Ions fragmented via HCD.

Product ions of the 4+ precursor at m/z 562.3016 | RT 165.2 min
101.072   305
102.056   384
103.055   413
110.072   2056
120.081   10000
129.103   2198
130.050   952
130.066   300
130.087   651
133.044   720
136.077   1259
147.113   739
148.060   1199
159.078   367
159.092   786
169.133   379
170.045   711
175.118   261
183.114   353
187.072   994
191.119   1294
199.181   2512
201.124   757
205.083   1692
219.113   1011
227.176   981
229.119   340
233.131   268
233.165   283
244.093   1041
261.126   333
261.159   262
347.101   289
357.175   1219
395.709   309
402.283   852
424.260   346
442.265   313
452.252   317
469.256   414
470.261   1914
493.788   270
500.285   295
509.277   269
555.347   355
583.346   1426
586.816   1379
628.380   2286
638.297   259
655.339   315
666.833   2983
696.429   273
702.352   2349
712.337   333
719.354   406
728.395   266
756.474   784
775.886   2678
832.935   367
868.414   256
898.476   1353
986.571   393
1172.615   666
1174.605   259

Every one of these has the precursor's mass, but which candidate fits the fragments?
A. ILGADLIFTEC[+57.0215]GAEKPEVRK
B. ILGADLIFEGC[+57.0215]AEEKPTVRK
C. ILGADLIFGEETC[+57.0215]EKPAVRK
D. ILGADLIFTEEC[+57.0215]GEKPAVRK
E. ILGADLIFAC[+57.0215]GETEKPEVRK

Best fit: E
The number of matched b and y ions is 10 for A, 10 for B, 8 for C, 8 for D and 14 for E.

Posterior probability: 99%
Marked peaks: 147.113 y1, 402.283 y3, 628.380 y5, 756.474 y6, 986.571 y8, 493.788 y8++, 586.816 y10++, 666.833 y11++, 702.352 y12++, 775.886 y13++, 227.176 b2, 470.261 b5, 583.346 b6, 696.429 b7, 129.103 y1-H2O, 130.087 y1-NH3, 452.252 b5-H2O, 199.181 a2, 442.265 a5, 555.347 a6, 159.078 int AD-CO, 187.072 int AD, 191.119 int FA-CO, 201.124 int DL-CO, 219.113 int FA, 229.119 int DL, 233.165 int IF-CO, 244.093 int GAD, 261.159 int IF, 347.101 int C[+57.0215]GE, 357.175 int LGAD, 102.056 E immonium, 120.081 F immonium, 133.044 C(cam) immonium